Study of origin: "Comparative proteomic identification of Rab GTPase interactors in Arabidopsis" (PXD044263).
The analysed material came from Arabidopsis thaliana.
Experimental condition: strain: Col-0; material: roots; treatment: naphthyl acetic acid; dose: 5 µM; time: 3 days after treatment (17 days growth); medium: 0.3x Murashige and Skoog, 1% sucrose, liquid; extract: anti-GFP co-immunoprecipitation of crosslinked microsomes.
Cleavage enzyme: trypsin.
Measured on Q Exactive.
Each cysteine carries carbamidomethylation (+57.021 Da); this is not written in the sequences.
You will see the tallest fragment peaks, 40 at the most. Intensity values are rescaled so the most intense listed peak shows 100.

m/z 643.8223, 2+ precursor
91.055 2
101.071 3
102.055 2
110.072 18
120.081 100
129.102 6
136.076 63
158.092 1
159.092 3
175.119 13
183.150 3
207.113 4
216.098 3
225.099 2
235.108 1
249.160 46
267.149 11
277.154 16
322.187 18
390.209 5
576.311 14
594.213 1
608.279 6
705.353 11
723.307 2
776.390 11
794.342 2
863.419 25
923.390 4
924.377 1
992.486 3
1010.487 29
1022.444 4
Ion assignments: 175.119 is y1, 390.209 is y3, 576.311 is y5, 705.353 is y6, 776.390 is y7, 863.419 is y8, 1010.487 is y9, 277.154 is b2, 158.092 is y1-NH3, 992.486 is y9-H2O, 249.160 is a2, 207.113 is int(FS-CO), 216.098 is int(SQ), 235.108 is int(FS), 101.071 is immonium Q, 102.055 is immonium E, 120.081 is immonium F, 136.076 is immonium Y
Interpretation: YLFSAESVSQR (near certain)
PTMs: none; Mass error: -0.2 ppm; Share of listed intensity explained: 81%; Bonds covered: 7 of 10; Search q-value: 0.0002; From protein: V-type proton ATPase subunit F (VHA-F, Q9ZQX4); Protein's organism: Arabidopsis thaliana; Precursor neutral mass: 1285.630 Da